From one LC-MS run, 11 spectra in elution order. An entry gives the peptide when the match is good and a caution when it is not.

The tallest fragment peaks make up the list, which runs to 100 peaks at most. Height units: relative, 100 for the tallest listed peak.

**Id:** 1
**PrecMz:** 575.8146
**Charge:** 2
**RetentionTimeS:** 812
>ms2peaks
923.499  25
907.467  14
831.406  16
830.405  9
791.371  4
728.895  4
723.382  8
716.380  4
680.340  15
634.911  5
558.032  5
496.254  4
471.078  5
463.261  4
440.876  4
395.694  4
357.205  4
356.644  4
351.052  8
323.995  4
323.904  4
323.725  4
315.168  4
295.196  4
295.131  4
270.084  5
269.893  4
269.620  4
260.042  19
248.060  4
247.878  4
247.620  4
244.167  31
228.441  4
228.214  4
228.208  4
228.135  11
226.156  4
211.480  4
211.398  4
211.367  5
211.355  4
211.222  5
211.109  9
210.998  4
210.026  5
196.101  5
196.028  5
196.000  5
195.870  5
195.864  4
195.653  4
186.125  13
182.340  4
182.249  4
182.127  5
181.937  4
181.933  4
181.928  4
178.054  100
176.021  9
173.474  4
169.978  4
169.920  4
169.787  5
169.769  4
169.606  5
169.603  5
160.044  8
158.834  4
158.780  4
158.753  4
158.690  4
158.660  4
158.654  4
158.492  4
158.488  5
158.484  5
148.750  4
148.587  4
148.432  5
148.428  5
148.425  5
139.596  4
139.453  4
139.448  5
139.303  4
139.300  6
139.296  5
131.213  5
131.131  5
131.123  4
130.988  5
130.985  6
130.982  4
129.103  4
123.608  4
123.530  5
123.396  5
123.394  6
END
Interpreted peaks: 244.167 = y2, 496.254 = y4, 723.382 = y6, 923.499 = y8, 228.135 = b2, 315.168 = b3, 907.467 = b8, 129.103 = y1-H2O, 226.156 = y2-H2O, 211.109 = b2-NH3
First choice: VQSIVQHDPK, probability 0.98
Calculated mass: 1149.6142 Da; Mass error: +0.4 ppm; Taxon: Kuenenia stuttgartiensis

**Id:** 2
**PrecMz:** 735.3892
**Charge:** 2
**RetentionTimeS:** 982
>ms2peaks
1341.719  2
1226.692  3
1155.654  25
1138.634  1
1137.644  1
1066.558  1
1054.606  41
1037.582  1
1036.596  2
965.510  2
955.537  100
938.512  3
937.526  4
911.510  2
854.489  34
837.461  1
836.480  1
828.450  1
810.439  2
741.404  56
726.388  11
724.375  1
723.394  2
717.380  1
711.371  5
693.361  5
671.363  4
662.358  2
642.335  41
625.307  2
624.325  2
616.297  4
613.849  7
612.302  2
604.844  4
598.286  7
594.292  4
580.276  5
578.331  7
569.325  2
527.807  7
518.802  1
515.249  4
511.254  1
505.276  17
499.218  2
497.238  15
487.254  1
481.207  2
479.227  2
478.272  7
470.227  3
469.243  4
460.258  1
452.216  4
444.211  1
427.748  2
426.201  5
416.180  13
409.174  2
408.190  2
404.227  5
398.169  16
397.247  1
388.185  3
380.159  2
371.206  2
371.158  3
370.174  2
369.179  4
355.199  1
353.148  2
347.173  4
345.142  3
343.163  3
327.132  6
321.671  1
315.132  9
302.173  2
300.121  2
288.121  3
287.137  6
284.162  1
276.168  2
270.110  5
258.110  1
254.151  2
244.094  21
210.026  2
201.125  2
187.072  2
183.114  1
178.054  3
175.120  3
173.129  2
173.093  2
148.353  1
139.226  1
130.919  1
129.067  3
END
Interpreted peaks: 175.120 = y1, 276.168 = y2, 404.227 = y3, 505.276 = y4, 642.335 = y5, 741.404 = y6, 854.489 = y7, 427.748 = y7²⁺, 955.537 = y8, 478.272 = y8²⁺, 1054.606 = y9, 527.807 = y9²⁺, 1155.654 = y10, 578.331 = y10²⁺, 1226.692 = y11, 613.849 = y11²⁺, 1341.719 = y12, 671.363 = y12²⁺, 129.067 = b2, 244.094 = b3, 315.132 = b4, 416.180 = b5, 515.249 = b6, 616.297 = b7, 828.450 = b9, 965.510 = b10, 1066.558 = b11, 624.325 = y5-H2O, 625.307 = y5-NH3, 723.394 = y6-H2O, 724.375 = y6-NH3, 836.480 = y7-H2O, 837.461 = y7-NH3, 937.526 = y8-H2O, 938.512 = y8-NH3, 1036.596 = y9-H2O, 1037.582 = y9-NH3, 518.802 = y9-H2O²⁺, 1137.644 = y10-H2O, 1138.634 = y10-NH3, 569.325 = y10-H2O²⁺, 604.844 = y11-H2O²⁺, 662.358 = y12-H2O²⁺, 398.169 = b5-H2O, 497.238 = b6-H2O, 598.286 = b7-H2O, 711.371 = b8-H2O, 810.439 = b9-H2O, 287.137 = a4, 388.185 = a5, 487.254 = a6, 726.388 = p-H2O²⁺, 173.093 = internal-AT, 173.129 = internal-TV-CO, 183.114 = internal-TV-H2O, 187.072 = internal-AD, 201.125 = internal-TV, 258.110 = internal-ADA, 270.110 = internal-DAT-H2O, 284.162 = internal-TVT-H2O, 288.121 = internal-DAT, 302.173 = internal-TVT
First choice: GADATVTIVHTQTR, probability 0.99
Calculated mass: 1468.7634 Da; Mass error: +0.3 ppm; Taxon: Kuenenia stuttgartiensis

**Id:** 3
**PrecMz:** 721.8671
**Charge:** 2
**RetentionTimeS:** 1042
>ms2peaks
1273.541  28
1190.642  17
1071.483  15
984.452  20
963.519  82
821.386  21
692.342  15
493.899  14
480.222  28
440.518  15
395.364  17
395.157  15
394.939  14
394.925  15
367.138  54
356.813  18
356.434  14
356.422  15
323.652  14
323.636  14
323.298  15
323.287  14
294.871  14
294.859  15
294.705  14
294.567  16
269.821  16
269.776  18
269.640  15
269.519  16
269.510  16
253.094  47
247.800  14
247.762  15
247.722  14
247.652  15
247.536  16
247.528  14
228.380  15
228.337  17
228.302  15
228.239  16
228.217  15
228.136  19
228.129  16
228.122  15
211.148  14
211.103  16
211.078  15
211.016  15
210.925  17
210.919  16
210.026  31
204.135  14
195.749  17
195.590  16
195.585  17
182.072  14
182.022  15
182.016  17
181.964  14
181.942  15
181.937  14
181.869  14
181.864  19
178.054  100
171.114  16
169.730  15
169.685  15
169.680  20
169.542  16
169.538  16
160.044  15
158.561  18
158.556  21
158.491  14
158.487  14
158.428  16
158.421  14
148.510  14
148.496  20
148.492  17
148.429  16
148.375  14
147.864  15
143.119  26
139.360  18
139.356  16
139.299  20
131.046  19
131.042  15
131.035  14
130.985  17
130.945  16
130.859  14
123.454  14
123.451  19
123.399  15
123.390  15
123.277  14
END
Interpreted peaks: 963.519 = y8, 1190.642 = y10, 253.094 = b2, 367.138 = b3, 480.222 = b4
First choice: DHNIPYKEGLEK, probability 0.90
Calculated mass: 1441.7201 Da; Mass error: -0.3 ppm

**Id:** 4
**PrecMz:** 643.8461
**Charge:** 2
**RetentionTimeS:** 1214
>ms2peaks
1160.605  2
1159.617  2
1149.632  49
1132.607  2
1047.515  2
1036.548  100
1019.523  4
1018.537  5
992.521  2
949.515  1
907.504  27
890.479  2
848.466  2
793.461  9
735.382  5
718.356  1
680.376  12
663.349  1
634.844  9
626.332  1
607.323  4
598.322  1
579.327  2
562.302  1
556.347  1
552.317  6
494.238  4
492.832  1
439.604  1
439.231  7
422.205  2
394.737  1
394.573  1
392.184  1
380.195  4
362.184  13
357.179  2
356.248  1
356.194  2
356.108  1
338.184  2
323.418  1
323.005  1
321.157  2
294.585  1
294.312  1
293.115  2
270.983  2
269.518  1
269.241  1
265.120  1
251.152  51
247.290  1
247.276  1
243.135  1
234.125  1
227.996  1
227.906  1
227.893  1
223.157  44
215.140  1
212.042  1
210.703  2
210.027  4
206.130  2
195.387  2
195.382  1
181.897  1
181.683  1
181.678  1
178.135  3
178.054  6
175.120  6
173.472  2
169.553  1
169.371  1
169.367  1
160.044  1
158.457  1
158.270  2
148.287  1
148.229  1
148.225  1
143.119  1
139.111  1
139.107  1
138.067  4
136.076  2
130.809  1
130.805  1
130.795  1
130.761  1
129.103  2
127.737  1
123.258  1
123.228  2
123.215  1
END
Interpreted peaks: 175.120 = y1, 338.184 = y2, 439.231 = y3, 552.317 = y4, 680.376 = y5, 793.461 = y6, 907.504 = y7, 1036.548 = y8, 1149.632 = y9, 251.152 = b2, 380.195 = b3, 494.238 = b4, 607.323 = b5, 735.382 = b6, 848.466 = b7, 949.515 = b8, 321.157 = y2-NH3, 422.205 = y3-NH3, 663.349 = y5-NH3, 890.479 = y7-NH3, 1018.537 = y8-H2O, 1019.523 = y8-NH3, 1132.607 = y9-NH3, 362.184 = b3-H2O, 718.356 = b6-NH3, 223.157 = a2, 579.327 = a5, 634.844 = p-H2O²⁺, 215.140 = internal-IT, 243.135 = internal-LE, 265.120 = internal-TY, 356.194 = internal-NLQ, 357.179 = internal-LEN, 136.076 = immonium Y
First choice: HLENLQITYR, probability 0.99
Calculated mass: 1285.6779 Da; Mass error: -0.2 ppm; Taxon: Kuenenia stuttgartiensis

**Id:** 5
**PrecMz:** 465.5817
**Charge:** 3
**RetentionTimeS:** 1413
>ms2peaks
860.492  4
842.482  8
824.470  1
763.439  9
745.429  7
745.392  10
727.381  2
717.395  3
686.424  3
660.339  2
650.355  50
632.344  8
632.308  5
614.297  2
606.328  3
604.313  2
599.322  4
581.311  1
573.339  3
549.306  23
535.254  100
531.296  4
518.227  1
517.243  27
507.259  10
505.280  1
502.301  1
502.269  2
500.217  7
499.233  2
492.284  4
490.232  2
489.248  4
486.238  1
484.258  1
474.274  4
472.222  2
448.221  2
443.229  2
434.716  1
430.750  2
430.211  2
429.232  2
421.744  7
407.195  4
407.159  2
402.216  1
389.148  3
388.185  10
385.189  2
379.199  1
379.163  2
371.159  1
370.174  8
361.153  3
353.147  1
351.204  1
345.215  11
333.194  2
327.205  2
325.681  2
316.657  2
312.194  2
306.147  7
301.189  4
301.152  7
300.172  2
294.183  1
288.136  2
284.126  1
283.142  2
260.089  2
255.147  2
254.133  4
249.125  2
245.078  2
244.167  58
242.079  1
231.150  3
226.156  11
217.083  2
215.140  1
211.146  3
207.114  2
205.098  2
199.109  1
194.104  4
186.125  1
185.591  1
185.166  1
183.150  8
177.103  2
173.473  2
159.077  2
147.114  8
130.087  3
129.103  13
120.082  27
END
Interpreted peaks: 147.114 = y1, 244.167 = y2, 345.215 = y3, 492.284 = y4, 549.306 = y5, 650.355 = y6, 325.681 = y6²⁺, 763.439 = y7, 860.492 = y8, 430.750 = y8²⁺, 186.125 = b2, 301.152 = b3, 388.185 = b4, 535.254 = b5, 632.308 = b6, 316.657 = b6²⁺, 745.392 = b7, 129.103 = y1-H2O, 130.087 = y1-NH3, 226.156 = y2-H2O, 327.205 = y3-H2O, 474.274 = y4-H2O, 531.296 = y5-H2O, 632.344 = y6-H2O, 745.429 = y7-H2O, 842.482 = y8-H2O, 421.744 = y8-H2O²⁺, 283.142 = b3-H2O, 284.126 = b3-NH3, 370.174 = b4-H2O, 371.159 = b4-NH3, 185.591 = b4-H2O²⁺, 517.243 = b5-H2O, 518.227 = b5-NH3, 614.297 = b6-H2O, 727.381 = b7-H2O, 443.229 = b9-H2O²⁺, 507.259 = a5, 604.313 = a6, 717.395 = a7, 159.077 = internal-TG, 177.103 = internal-GF-CO, 183.150 = internal-PL-CO, 199.109 = internal-TP, 205.098 = internal-GF, 211.146 = internal-PL, 215.140 = internal-LT, 242.079 = internal-GDS-H2O, 249.125 = internal-FT, 260.089 = internal-GDS, 288.136 = internal-TGF-H2O, 294.183 = internal-PLT-H2O, 306.147 = internal-TGF, 312.194 = internal-PLT, 407.159 = internal-GDSF, 407.195 = internal-TGFT, 120.082 = immonium F
First choice: KGDSFPLTGFTPK, probability 0.99
Calculated mass: 1393.7242 Da; Mass error: -0.6 ppm; Taxon: Kuenenia stuttgartiensis

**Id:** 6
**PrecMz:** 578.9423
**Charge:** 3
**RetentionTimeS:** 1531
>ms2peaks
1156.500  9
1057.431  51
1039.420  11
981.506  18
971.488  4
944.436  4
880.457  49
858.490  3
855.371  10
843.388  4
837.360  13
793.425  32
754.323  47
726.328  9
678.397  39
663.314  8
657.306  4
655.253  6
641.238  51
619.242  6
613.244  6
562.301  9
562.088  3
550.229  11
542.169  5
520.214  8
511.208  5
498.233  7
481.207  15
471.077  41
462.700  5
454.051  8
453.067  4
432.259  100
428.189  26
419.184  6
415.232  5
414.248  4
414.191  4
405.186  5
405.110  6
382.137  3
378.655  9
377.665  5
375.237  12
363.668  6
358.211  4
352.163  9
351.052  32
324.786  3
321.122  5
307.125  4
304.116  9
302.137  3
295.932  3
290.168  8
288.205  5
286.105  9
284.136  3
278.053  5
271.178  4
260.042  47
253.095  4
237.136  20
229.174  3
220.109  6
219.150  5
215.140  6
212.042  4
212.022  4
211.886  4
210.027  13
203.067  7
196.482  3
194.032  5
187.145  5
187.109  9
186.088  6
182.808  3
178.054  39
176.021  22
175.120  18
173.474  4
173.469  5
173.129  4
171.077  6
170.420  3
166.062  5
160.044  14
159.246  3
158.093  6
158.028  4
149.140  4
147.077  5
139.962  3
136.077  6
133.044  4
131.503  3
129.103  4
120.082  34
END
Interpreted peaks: 175.120 = y1, 288.205 = y2, 375.237 = y3, 432.259 = y4, 290.168 = y5²⁺, 678.397 = y6, 793.425 = y7, 880.457 = y8, 981.506 = y9, 237.136 = b2, 352.163 = b3, 481.207 = b4, 641.238 = b5, 321.122 = b5²⁺, 754.323 = b6, 377.665 = b6²⁺, 855.371 = b7, 428.189 = b7²⁺, 1057.431 = b9, 1156.500 = b10, 158.093 = y1-NH3, 271.178 = y2-NH3, 358.211 = y3-NH3, 414.248 = y4-H2O, 415.232 = y4-NH3, 562.301 = y5-NH3, 837.360 = b7-H2O, 419.184 = b7-H2O²⁺, 462.700 = b8-H2O²⁺, 1039.420 = b9-H2O, 520.214 = b9-H2O²⁺, 613.244 = a5, 726.328 = a6, 187.145 = internal-LT-CO, 203.067 = internal-SD, 215.140 = internal-LT, 253.095 = internal-HD, 286.105 = internal-TSD-H2O, 302.137 = internal-SDV, 304.116 = internal-TSD, 382.137 = internal-HDE, 405.110 = internal-DEC[Carbamidomethyl], 542.169 = internal-HDEC[Carbamidomethyl], 120.082 = immonium F, 133.044 = immonium C(cam)
First choice: VHDEC[Carbamidomethyl]LTSDVFGSLR, probability 0.99
Calculated mass: 1733.8043 Da; Mass error: +0.5 ppm; Taxon: Kuenenia stuttgartiensis

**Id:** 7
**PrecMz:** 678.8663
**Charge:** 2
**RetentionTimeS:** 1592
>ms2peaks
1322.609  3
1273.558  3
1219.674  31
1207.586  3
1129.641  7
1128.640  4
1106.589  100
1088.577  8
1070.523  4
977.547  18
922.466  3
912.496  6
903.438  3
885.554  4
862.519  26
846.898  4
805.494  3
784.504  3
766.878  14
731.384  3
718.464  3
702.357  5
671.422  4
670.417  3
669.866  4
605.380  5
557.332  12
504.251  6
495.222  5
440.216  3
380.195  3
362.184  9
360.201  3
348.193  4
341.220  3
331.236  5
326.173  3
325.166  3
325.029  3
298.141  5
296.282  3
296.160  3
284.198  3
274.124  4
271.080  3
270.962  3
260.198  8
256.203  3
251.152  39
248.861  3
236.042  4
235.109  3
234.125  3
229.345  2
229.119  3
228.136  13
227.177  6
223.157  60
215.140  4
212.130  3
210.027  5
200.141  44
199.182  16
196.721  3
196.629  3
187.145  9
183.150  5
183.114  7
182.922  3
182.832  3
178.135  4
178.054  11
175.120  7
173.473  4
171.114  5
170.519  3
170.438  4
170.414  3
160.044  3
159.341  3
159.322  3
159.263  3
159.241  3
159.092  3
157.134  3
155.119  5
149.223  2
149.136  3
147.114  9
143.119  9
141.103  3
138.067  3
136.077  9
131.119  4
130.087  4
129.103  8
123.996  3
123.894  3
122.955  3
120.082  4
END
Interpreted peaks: 175.120 = y1, 605.380 = y5, 718.464 = y6, 805.494 = y7, 862.519 = y8, 977.547 = y9, 1106.589 = y10, 1219.674 = y11, 251.152 = b2, 380.195 = b3, 495.222 = b4, 922.466 = b9, 1088.577 = y10-H2O, 362.184 = b3-H2O, 223.157 = a2, 669.866 = p-H2O²⁺, 143.119 = internal-LG-CO, 171.114 = internal-LG, 199.182 = internal-II-CO, 227.177 = internal-II, 284.198 = internal-LGI, 120.082 = immonium F
First choice: HIEDGSLGIIFR, probability 0.99
Calculated mass: 1355.7197 Da; Mass error: -1.3 ppm; Taxon: Kuenenia stuttgartiensis

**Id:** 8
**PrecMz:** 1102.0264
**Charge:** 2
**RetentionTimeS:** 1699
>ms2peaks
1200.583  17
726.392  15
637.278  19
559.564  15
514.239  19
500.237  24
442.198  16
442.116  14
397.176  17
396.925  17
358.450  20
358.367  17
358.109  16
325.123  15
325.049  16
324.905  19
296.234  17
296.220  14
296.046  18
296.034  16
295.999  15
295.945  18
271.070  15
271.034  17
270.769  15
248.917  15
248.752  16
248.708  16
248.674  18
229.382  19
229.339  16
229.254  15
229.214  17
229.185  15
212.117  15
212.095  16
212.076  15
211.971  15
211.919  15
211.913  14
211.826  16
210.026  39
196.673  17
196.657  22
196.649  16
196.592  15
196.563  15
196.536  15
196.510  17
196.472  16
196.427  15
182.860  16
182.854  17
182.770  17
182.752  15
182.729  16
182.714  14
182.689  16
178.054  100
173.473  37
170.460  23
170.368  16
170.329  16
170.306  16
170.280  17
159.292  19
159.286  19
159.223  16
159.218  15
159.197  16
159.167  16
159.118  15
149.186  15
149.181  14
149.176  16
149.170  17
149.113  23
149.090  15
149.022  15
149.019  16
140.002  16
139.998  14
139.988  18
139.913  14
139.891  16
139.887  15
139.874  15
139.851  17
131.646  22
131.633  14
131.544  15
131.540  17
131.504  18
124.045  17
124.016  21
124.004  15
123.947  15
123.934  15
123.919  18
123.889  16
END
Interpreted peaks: 514.239 = y4, 726.392 = y6, 1200.583 = y11, 500.237 = b5
First choice: ALEDALENFSGC[Carbamidomethyl]AVVISHDR, probability 0.60

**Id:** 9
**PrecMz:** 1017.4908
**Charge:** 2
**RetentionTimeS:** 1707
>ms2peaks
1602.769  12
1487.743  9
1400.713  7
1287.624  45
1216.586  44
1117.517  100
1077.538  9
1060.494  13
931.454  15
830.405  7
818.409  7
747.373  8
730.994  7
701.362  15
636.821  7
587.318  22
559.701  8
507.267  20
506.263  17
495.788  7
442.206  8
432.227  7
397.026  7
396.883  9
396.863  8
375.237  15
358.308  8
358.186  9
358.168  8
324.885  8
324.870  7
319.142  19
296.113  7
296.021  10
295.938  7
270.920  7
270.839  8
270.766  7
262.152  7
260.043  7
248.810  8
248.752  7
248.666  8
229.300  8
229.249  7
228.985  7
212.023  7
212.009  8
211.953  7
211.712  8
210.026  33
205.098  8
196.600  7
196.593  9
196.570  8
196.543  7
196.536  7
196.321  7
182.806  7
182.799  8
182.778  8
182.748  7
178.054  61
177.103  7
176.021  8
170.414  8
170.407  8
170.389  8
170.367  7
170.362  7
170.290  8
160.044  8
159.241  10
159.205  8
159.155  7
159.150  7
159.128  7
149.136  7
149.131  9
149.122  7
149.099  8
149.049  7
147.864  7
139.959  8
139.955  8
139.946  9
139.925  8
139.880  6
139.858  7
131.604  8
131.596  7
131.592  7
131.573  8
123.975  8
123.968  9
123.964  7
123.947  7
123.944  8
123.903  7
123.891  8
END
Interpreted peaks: 262.152 = y2, 375.237 = y3, 587.318 = y5, 701.362 = y6, 830.405 = y7, 931.454 = y8, 1060.494 = y9, 1117.517 = y10, 1216.586 = y11, 1287.624 = y12, 1400.713 = y13, 1487.743 = y14, 1602.769 = y15, 205.098 = b2, 319.142 = b3, 432.227 = b4, 747.373 = b7, 818.409 = b8, 177.103 = a2
First choice: GFNIDSLAVGETENPDLSR, probability 0.99
Calculated mass: 2032.9702 Da; Mass error: -1.5 ppm; Taxon: Kuenenia stuttgartiensis

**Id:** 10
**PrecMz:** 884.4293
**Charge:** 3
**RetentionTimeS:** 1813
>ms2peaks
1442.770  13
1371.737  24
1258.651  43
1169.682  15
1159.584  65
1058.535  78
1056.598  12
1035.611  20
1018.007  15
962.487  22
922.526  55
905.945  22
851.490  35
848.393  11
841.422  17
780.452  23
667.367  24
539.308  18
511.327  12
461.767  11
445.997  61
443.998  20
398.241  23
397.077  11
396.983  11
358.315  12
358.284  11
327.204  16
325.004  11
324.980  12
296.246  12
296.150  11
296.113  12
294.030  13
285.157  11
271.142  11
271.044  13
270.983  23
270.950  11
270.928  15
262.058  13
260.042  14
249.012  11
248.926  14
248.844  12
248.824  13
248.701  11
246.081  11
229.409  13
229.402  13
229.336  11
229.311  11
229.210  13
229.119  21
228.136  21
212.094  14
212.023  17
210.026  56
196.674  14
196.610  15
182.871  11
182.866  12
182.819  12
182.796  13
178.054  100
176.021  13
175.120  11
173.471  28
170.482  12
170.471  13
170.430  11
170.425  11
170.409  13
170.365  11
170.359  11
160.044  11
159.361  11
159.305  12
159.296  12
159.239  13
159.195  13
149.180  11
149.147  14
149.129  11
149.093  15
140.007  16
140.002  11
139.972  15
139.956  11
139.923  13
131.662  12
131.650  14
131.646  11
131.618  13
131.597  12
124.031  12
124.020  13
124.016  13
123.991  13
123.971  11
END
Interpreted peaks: 175.120 = y1, 539.308 = y4, 667.367 = y5, 780.452 = y6, 851.490 = y7, 922.526 = y8, 461.767 = y8²⁺, 1035.611 = y9, 841.422 = y14²⁺, 905.945 = y15²⁺, 962.487 = y16²⁺, 229.119 = b2, 1018.007 = y17-NH3²⁺
First choice: IDAGNEQLEEC[Carbamidomethyl]EDLIAALQHQVR, probability 0.99
Calculated mass: 2650.2657 Da; Mass error: +0.1 ppm

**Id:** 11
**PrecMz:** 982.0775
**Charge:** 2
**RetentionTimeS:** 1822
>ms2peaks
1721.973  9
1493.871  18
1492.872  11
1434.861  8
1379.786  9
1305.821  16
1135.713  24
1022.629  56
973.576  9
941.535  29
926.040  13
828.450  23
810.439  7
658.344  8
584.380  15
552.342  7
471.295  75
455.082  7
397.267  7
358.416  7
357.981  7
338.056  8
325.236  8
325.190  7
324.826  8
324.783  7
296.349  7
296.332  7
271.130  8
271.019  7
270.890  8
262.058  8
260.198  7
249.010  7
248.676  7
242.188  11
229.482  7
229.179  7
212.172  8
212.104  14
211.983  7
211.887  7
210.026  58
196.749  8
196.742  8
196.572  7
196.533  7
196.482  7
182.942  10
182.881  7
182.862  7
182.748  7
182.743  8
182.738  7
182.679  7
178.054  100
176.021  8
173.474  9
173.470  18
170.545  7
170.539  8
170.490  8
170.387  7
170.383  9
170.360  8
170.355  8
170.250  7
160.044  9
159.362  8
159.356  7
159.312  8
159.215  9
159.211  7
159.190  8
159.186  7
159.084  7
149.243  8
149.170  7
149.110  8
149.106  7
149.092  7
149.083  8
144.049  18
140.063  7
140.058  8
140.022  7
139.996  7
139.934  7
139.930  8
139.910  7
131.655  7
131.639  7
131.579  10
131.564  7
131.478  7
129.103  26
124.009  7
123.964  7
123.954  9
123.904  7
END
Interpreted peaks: 260.198 = y2, 471.295 = y4, 584.380 = y5, 1022.629 = y9, 1135.713 = y10, 1305.821 = y12, 1434.861 = y13, 1721.973 = y16, 242.188 = b2, 658.344 = b6, 828.450 = b8, 941.535 = b9, 1379.786 = b13, 1492.872 = b14, 129.103 = y1-H2O, 810.439 = b8-H2O, 973.576 = p-NH3²⁺, 325.190 = internal-LPN, 552.342 = internal-PLEVL, 1493.871 = b14+i
First choice: LKGTEEGILPLEVLPNLK, probability 0.90
Calculated mass: 1962.1401 Da; Mass error: +0.2 ppm

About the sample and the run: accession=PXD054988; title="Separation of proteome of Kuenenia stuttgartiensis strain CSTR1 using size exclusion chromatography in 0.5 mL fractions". The sample was sourced from Candidatus Kuenenia stuttgartensis. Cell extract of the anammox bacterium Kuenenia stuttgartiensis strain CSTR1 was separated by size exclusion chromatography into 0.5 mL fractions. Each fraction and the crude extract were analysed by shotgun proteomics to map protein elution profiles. Experimental condition: run type: fraction series; strain: CSTR1; material: cell extract; extract: size exclusion fraction F18 (0.5 mL); fraction: F18. Proteolysis was carried out with trypsin. The fragmentation method was HCD, and the measurements were made on Orbitrap Fusion.